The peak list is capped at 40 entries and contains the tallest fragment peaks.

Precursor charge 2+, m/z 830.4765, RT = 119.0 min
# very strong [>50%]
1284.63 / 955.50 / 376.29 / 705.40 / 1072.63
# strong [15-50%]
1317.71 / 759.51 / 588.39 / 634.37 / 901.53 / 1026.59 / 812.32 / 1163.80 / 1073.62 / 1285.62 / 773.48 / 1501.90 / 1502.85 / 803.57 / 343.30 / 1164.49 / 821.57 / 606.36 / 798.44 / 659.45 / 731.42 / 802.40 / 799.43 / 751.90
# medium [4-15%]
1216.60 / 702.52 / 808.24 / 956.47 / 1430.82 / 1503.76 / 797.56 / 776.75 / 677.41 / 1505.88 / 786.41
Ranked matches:
1. (tmt)-ITW(kyn)APVGNPDK(tmt) (good, 90%)
Molecular formula: C70[13C]8H124N16[15N]2O21 | Precursor error: -0.8 ppm | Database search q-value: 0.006 | Taxon: Mus musculus | Precursor neutral mass: 1658.938 Da | Residues whose order the peaks leave open: P9-D10
Explained peaks:
* 376.29 = y1
* 588.39 = y3
* 702.52 = y4
* 759.51 = y5
* 955.50 = y7
* 1026.59 = y8
* 1216.60 = y9
* 1317.71 = y10
* 659.45 = y10++
* 343.30 = b1
* 634.37 = b3
* 705.40 = b4
* 802.40 = b5
* 901.53 = b6
* 1072.63 = b8
* 1284.63 = b10
* 606.36 = a3
* 677.41 = a4
* 821.57 = p-H2O++
* 956.47 = y7 M+1
* 1073.62 = b8 M+1
* 1285.62 = b10 M+1

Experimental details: Sample origin: Mus musculus. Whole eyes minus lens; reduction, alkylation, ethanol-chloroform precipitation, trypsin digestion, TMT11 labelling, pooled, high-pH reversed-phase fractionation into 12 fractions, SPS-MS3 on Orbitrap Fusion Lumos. Enzymatic digestion was performed using trypsin. Precursors were fragmented using CID; instrument: Orbitrap Fusion Lumos. Fragments were measured at unit resolution, so match them within 0.5 m/z.